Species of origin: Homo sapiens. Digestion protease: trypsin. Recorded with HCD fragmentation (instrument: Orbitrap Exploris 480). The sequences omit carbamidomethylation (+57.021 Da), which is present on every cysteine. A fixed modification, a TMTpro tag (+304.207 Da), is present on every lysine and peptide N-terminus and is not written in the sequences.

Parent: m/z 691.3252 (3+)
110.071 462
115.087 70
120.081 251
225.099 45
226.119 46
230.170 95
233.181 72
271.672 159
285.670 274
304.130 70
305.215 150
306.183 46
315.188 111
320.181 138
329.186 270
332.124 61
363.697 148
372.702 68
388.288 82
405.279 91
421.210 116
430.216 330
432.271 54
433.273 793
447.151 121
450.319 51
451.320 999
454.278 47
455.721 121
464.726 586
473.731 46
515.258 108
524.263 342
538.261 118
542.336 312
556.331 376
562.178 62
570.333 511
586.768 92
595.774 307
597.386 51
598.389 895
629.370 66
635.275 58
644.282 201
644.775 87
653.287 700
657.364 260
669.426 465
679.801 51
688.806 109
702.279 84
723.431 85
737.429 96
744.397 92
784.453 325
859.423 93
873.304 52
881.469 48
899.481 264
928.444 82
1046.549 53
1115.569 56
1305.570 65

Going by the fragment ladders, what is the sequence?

The precursor appears at m/z 691.3252 with charge 3+; its neutral mass is 2070.954 Da.

Series: y; read from: C-terminus; start: water plus a proton (19.018):
y1 451.320: +432.302 = K(+304.21)
y2 598.389: +147.069 = F
y3 669.426: +71.037 = A
y4 784.453: +115.027 = D
y5 899.481: +115.028 = D
y6 1046.549: +147.068 = F
Subtract the last y ion from the whole peptide (MH+): 1025.41 = a gap of unknown composition

Take a proton (1.007) as the start and read the b series from the N-terminus:
b1 433.273: +432.266 = Q with the terminal +304.21
b2 570.333: +137.060 = H
b3 657.364: +87.031 = S
b4 744.397: +87.033 = S
b5 859.423: +115.026 = D

The complement of y 1046.549 lies 167.00 from b 859.423: S(+79.97)

Peptide: QHSSDS[Phospho]FDDAFK | calculated mass: 2070.954 Da.

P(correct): 99%
Annotation: 451.320: y(1), 598.389: y(2), 433.273: b(1), 653.287: b(9)-H3PO4++, 464.726: b(6)-H3PO4++, 570.333: b(2), 669.426: y(3), 110.071: imm. H, 430.216: b(5)++, 784.453: y(4), 542.336: a(2), 595.774: b(8)-H3PO4++, 285.670: b(2)++, 329.186: b(3)++, 899.481: y(5), 657.364: b(3), 120.081: imm. F, 305.215: whole tag, 363.697: b(4)-H2O++, 320.181: b(3)-H2O++, 538.261: b(7)-H3PO4++, 421.210: b(5)-H2O++, 688.806: b(10)-H3PO4++, 859.423: b(5), 744.397: b(4), 405.279: a(1), 702.279: b(9)++, 928.444: b(6)-H3PO4, 372.702: b(4)++, 629.370: a(3), 1305.570: b(9)-H3PO4, 1115.569: y(7)-H3PO4, 1046.549: y(6), 881.469: y(5)-H2O, 225.099: int(HS)